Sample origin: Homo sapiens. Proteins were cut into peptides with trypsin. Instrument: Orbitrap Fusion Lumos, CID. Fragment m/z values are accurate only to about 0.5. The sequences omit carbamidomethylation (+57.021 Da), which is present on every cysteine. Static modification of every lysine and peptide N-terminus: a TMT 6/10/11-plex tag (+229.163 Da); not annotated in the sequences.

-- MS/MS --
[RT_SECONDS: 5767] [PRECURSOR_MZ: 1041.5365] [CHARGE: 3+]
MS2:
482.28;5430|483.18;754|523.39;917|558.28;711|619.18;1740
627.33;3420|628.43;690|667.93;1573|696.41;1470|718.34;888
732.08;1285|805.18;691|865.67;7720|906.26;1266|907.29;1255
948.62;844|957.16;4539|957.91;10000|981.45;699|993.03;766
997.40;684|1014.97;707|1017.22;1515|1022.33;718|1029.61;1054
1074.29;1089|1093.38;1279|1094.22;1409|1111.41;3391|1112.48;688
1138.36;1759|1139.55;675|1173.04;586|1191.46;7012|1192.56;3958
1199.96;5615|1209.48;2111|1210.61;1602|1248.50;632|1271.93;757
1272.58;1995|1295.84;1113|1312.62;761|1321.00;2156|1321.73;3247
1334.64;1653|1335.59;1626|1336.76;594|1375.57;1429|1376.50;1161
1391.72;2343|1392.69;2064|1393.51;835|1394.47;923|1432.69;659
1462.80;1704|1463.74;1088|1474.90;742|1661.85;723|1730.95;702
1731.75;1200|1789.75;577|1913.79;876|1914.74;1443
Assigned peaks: 482.28 y4; 718.34 y6; 1334.64 y12; 667.93 y12^2; 1391.72 y13; 696.41 y13^2; 1462.80 y14; 732.08 y14^2; 865.67 y17^2; 957.91 y19^2; 1094.22 y22^2; 1199.96 y24^2; 558.28 b3; 1209.48 b9; 1731.75 b15; 993.03 b18^2; 1474.90 b27^2; 948.62 y19-18^2; 627.33 b4-98; 1093.38 b8-17; 1111.41 b9-98; 1191.46 b9-18; 1375.57 b11-18; 1272.58 b24-98^2; 619.18 y5 or y11^2; 1321.00 b24^2 or b25-98^2; 483.18 y4 isotope; 628.43 b4-98 isotope; 1112.48 b9-98 isotope; 1192.56 b9-18 isotope; 1210.61 b9 isotope; 1335.59 y12 isotope; 1376.50 b11-18 isotope; 1463.74 y14 isotope
Candidates, best first:
#1 TVQS[+79.9663]PNSSVPSPGLAGPVTMTSVHPPIR, 90%
Theoretical neutral mass: 3121.5834 Da; Matched intensity: 71%; Cleavages seen: 12 of 27; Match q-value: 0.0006; Protein match: Transcription intermediary factor 1-alpha (TRIM24, O15164); Protein's organism: Homo sapiens; Measured neutral mass: 3121.588 Da; Order not fixed by the main ion series: T1-Q3, P5-N6, S7-V9, P10-S11, P12-L14, P17-V18, T19-S22, V23-H24, P25-I27